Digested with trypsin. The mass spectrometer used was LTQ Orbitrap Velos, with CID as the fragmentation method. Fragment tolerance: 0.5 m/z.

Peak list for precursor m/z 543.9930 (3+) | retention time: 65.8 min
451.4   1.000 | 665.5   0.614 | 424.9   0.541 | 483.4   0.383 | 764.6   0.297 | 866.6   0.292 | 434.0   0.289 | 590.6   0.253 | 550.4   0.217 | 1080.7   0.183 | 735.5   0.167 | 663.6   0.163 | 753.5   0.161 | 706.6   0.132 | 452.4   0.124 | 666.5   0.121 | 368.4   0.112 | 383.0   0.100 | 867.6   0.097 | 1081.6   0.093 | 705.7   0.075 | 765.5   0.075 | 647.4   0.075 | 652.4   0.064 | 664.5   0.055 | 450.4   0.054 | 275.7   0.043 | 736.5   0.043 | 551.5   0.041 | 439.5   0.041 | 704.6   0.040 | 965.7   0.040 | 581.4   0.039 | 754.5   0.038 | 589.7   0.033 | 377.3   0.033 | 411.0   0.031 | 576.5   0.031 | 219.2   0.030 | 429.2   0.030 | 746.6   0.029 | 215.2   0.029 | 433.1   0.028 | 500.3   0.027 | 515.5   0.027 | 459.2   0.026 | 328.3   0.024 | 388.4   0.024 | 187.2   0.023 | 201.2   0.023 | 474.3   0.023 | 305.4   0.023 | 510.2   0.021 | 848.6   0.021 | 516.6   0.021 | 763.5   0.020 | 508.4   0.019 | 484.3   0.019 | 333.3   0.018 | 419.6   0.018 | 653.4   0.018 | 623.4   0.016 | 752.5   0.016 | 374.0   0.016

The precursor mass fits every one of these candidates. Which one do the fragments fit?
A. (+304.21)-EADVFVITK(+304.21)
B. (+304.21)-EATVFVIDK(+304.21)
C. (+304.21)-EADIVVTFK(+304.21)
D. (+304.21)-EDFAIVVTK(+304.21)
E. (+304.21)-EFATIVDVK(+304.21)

Selected: E, (+304.21)-EFATIVDVK(+304.21). Ion types: b and y; matched: 8 for A, 3 for B, 2 for C, 3 for D and 15 for E.

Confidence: high, 99%
Peak assignments: y1 at 451.4; y2 at 550.4; y2²⁺ at 275.7; y3 at 665.5; y4 at 764.6; y4²⁺ at 383.0; y5²⁺ at 439.5; b2 at 581.4; b3 at 652.4; b4 at 753.5; b4²⁺ at 377.3; b5 at 866.6; b5²⁺ at 434.0; b6 at 965.7; b6²⁺ at 483.4; b7 at 1080.7; b8²⁺ at 590.6; y3-H2O at 647.4; y4-H2O at 746.6; b4-H2O at 735.5; b4-H2O²⁺ at 368.4; b5-H2O at 848.6; b5-H2O²⁺ at 424.9; b6-H2O²⁺ at 474.3; y1 isotope at 452.4; y2 isotope at 551.5; b3 isotope at 653.4; y3 isotope at 666.5; b4-H2O isotope at 736.5; b4 isotope at 754.5; y4 isotope at 765.5; b5 isotope at 867.6; b7 isotope at 1081.6